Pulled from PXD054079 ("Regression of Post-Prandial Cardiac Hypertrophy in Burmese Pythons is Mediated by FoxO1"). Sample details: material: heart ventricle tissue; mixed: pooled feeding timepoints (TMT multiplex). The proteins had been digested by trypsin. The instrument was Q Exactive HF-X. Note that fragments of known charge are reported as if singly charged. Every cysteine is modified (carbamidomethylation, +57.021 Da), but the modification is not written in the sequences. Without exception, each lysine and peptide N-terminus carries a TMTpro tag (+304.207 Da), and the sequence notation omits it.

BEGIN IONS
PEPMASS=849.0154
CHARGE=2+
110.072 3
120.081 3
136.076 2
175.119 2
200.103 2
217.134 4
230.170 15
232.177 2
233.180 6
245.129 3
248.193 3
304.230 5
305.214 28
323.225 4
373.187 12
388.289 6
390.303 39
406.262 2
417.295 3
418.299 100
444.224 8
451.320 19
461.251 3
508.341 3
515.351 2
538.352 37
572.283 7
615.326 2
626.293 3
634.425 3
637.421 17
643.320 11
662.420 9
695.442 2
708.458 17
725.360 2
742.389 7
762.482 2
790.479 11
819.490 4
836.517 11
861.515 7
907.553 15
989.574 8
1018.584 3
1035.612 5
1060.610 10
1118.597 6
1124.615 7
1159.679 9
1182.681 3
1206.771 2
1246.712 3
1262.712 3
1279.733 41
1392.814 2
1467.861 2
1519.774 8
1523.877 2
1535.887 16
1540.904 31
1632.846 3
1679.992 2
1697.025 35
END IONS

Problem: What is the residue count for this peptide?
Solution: Residue count: 10.

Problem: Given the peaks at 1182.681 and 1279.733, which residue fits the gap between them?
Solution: The gap equals 97.052 and corresponds to proline (P), which has a residue mass of 97.053.

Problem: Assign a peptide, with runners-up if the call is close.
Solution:
* LPFQAQAVSK	0.99

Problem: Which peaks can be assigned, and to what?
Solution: [(120.081, "F immonium"), (200.103, "int QA"), (217.134, "int PF-CO"), (245.129, "int PF"), (305.214, "intact tag"), (373.187, "int PFQ"), (390.303, "a(1)"), (418.299, "b(1)"), (444.224, "int PFQA"), (451.320, "y(1)"), (515.351, "b(2)"), (538.352, "y(2)"), (572.283, "int PFQAQ"), (634.425, "a(3)"), (637.421, "y(3)"), (643.320, "int PFQAQA"), (662.420, "b(3)"), (708.458, "y(4)"), (762.482, "a(4)"), (790.479, "b(4)"), (819.490, "y(5)-NH3"), (836.517, "y(5)"), (861.515, "b(5)"), (907.553, "y(6)"), (989.574, "b(6)"), (1018.584, "y(7)-NH3"), (1035.612, "y(7)"), (1060.610, "b(7)"), (1159.679, "b(8)"), (1182.681, "y(8)"), (1246.712, "b(9)"), (1262.712, "y(9)-NH3"), (1279.733, "y(9)"), (1697.025, "prec")]

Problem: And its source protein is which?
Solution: Large ribosomal subunit protein uL16m (LOC103048832, A0A9F2RFY8), residues 92 to 101 (shared; other genes: 1).

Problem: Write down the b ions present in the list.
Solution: b1, b2, b3, b4, b5, b6, b7, b8 and b9.

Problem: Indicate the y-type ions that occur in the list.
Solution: y1, y2, y3, y4, y5, y6, y7, y8 and y9.

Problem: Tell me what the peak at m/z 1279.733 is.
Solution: That peak, m/z 1279.733, is y(9): the last 9 residues (PFQAQAVSK), charge 1+.